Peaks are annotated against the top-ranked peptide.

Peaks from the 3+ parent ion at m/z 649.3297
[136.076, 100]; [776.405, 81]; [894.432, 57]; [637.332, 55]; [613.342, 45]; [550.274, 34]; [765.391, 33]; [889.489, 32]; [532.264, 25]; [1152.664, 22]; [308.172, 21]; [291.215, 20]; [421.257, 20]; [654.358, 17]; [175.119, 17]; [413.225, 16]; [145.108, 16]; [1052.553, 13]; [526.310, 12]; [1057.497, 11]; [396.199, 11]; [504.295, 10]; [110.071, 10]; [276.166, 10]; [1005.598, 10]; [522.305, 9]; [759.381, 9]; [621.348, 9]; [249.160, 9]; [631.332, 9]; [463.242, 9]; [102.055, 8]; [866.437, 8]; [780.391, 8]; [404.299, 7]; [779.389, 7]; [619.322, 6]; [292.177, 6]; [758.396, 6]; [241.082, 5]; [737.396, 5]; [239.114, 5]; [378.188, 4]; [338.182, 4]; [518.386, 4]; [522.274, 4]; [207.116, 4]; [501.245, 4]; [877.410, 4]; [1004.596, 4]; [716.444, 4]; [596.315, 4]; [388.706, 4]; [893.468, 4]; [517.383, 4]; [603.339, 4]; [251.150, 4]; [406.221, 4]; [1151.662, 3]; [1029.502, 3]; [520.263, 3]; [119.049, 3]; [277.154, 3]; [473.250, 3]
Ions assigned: 175.12: y1 | 276.17: y2 | 413.23: y3 | 207.12: y3++ | 526.31: y4 | 613.34: y5 | 776.41: y6 | 388.71: y6++ | 889.49: y7 | 1052.55: y8 | 308.17: b1 | 421.26: b2 | 522.31: b3 | 637.33: b4 | 765.39: b5 | 894.43: b6 | 1057.50: b7 | 396.20: y3-NH3 | 596.32: y5-NH3 | 758.40: y6-H2O | 759.38: y6-NH3 | 504.30: b3-H2O | 619.32: b4-H2O | 877.41: b6-NH3 | 737.40: a5 | 866.44: a6 | 1029.50: a7 | 239.11: int(HT) | 249.16: int(YI-CO) | 251.15: int(IH) | 277.15: int(YI) | 338.18: int(SIH) | 501.25: int(YSIH) | 102.06: immonium E | 110.07: immonium H | 136.08: immonium Y | 145.11: intact tag
Call: (itraq4)-YITDQEYIYSIHTR - very high, 99%
Modified residues: an iTRAQ 4-plex tag on the N-terminus
Chemical formula: C86[13C]3H132N21[15N]O27
Theoretical neutral mass: 1944.9703 Da
Backbone bonds with an ion: 13 of 13
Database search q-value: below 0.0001
Taxon: Mus musculus
Precursor neutral mass: 1944.967 Da
Order not fixed by the main ion series: none

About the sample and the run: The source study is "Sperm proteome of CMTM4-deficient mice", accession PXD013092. The biological material was derived from Mus musculus. Sample conditions: material: sperm; itraq mix: Cmtm4 knockout and wild type. The peptides result from digestion with trypsin. The mass spectrometer was Q Exactive.